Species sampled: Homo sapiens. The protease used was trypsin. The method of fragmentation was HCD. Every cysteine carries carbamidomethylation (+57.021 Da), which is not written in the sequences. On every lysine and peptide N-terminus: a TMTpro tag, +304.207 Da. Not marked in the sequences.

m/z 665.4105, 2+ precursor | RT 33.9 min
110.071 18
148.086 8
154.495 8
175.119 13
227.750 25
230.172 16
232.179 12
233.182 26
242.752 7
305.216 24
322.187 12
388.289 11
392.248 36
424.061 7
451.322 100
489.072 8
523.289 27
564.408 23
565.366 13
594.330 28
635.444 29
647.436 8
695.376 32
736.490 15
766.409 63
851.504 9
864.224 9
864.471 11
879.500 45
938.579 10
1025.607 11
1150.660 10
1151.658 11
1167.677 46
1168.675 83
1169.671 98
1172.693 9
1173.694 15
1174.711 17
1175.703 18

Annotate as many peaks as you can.
y1 +K = 451.322 | y2 +I = 564.408 | y3 +A = 635.444 | y4 +T = 736.490 | y6 +MA = 938.579 | b1 +S = 392.248 | b2 +M = 523.289 | b3 +A = 594.330 | b4 +T = 695.376 | b5 +A = 766.409 | b6 +I = 879.500 | a6 = 851.504 | tag ion = 305.216

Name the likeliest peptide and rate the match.
1. SMATAIK (0.90)